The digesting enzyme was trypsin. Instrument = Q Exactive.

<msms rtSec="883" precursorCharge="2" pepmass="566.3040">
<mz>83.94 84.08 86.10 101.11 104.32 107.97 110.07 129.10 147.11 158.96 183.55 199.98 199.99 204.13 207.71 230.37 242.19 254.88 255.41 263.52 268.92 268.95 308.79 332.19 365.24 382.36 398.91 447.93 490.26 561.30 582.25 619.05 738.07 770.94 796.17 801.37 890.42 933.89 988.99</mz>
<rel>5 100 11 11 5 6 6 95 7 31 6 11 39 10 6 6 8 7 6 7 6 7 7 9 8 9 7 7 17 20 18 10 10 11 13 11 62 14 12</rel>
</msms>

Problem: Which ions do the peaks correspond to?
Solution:
ion	m/z
y1 +K	147.11
y2 +G	204.13
y3 +Q	332.19
y5 +GT	490.26
y6 +A	561.30
y9 +AEE	890.42
b2 +KL	242.19
y1-H2O	129.10
a1	101.11
immonium K-NH3	84.08
immonium L/I	86.10

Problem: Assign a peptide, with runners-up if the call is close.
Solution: KLAEEAGTQGK, confident

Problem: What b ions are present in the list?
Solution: b2.

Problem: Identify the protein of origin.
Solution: Methyl-accepting chemotaxis protein signaling domain protein (TPHV1_130083, A0A0B7GVS5, Treponema phagedenis), residues 434 to 444.

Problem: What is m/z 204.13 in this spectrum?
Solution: m/z 204.13 = y2; the last 2 residues (GK), charge 1+.

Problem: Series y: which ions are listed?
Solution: y1, y2, y3, y5, y6 and y9.